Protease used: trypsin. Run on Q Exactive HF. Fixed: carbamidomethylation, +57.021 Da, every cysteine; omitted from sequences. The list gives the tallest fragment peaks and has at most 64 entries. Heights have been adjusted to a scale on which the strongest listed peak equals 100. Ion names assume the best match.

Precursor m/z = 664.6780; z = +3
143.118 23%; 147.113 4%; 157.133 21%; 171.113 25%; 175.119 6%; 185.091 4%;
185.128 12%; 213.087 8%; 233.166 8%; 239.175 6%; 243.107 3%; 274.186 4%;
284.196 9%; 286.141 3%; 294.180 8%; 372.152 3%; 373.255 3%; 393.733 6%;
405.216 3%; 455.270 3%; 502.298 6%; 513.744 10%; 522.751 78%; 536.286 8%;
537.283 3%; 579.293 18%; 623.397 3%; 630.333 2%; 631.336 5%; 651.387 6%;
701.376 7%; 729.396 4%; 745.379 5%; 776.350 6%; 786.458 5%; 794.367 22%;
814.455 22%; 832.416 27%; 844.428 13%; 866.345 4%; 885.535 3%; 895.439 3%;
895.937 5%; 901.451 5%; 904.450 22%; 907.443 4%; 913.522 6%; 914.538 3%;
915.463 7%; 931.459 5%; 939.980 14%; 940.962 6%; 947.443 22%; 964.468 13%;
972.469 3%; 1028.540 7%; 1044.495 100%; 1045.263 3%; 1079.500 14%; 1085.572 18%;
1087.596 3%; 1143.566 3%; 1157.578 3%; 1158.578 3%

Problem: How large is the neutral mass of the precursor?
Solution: A neutral mass of 1991.012 Da follows from (m/z − 1.00728) × 3.

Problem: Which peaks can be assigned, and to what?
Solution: 147.113 (y1 +K); 294.180 (y2 +F); 536.286 (y4 +NQ); 794.367 (y6 +EE); 907.443 (y7 +L); 964.468 (y8 +G); 1079.500 (y9 +D); 904.450 (y16²⁺); 939.980 (y17²⁺ +A); 185.128 (b2 +LA); 455.270 (b5 +GGR); 651.387 (b7 +PV); 814.455 (b8 +Y); 913.522 (b9 +V); 1028.540 (b10 +D); 1085.572 (b11 +G); 405.216 (y3-NH3); 776.350 (y6-H2O); 947.443 (y8-NH3); 895.439 (y16-H2O²⁺); 895.937 (y16-NH3²⁺); 931.459 (y17-NH3²⁺); 157.133 (a2); 623.397 (a7); 786.458 (a8); 286.141 (internal DGL); 372.152 (internal ENQ)

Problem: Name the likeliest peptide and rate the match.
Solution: LAGGRPVYVDGLEENQFK
Confidence in the match: 99%
Other contenders: none
Another precursor seems to contribute: GILPDSNEEVVR [z=2] - 171.113 (b2); 175.119 (y1); 274.186 (y2); 284.196 (b3); 373.255 (y3); 502.298 (y4); 631.336 (y5); 745.379 (y6); 832.416 (y7); 1044.495 (y9); 1157.578 (y10)